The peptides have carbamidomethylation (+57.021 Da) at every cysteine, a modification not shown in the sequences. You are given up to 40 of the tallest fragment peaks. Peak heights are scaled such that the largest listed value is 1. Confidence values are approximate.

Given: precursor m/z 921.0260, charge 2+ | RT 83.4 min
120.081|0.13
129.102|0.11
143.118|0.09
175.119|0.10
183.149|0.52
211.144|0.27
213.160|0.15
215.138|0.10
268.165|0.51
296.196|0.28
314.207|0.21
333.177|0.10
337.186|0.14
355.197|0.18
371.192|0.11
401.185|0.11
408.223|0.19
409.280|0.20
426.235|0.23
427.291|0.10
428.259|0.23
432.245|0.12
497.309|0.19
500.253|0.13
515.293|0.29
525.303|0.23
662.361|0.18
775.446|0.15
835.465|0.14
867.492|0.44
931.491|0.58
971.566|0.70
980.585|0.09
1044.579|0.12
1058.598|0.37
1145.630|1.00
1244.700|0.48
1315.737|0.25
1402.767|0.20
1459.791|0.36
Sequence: VLTILEQIPGM[+15.9949]VVVADK [high, 90%]
Monoisotopic mass: 1840.0380 Da; Precursor error: -0.3 ppm; Cleavages seen: 7 of 16; Protein's organism: Homo sapiens; Stretches of unproven order: V1-L2, L5-Q7, P9-V13, A15-K17
Assignments:
120.081|0.13 "?"
129.102|0.11 "y1-H2O"
143.118|0.09 "?"
175.119|0.10 "?"
183.149|0.52 "?"
211.144|0.27 "?"
213.160|0.15 "b2"
215.138|0.10 "?"
268.165|0.51 "?"
296.196|0.28 "b3-H2O"
314.207|0.21 "b3"
333.177|0.10 "y3"
337.186|0.14 "?"
355.197|0.18 "?"
371.192|0.11 "?"
401.185|0.11 "?"
408.223|0.19 "?"
409.280|0.20 "b4-H2O"
426.235|0.23 "?"
427.291|0.10 "b4"
428.259|0.23 "?"
432.245|0.12 "y4"
497.309|0.19 "?"
500.253|0.13 "?"
515.293|0.29 "?"
525.303|0.23 "?"
662.361|0.18 "?"
775.446|0.15 "?"
835.465|0.14 "?"
867.492|0.44 "y9-CH4SO"
931.491|0.58 "y9"
971.566|0.70 "?"
980.585|0.09 "?"
1044.579|0.12 "y10"
1058.598|0.37 "?"
1145.630|1.00 "?"
1244.700|0.48 "?"
1315.737|0.25 "?"
1402.767|0.20 "?"
1459.791|0.36 "?"
Looks chimeric with: GLPLGSAVSSPVLFSPVGR (2+, m/z 920.52): y1 175.119, b3 268.165, y4 428.259, y5 515.293, b6 525.303, y6 662.361, y7 775.446, y9 971.566, y10 1058.598, y11 1145.630, y12 1244.700, y13 1315.737, y14 1402.767, y15 1459.791

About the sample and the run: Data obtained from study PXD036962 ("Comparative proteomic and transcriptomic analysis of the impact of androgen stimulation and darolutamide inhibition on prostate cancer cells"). The material is from Homo sapiens. Conditions of this sample: strain: VCaP; material: prostate cancer cell line. Enzyme used for proteolysis: trypsin. Instrument: Q Exactive Plus, HCD.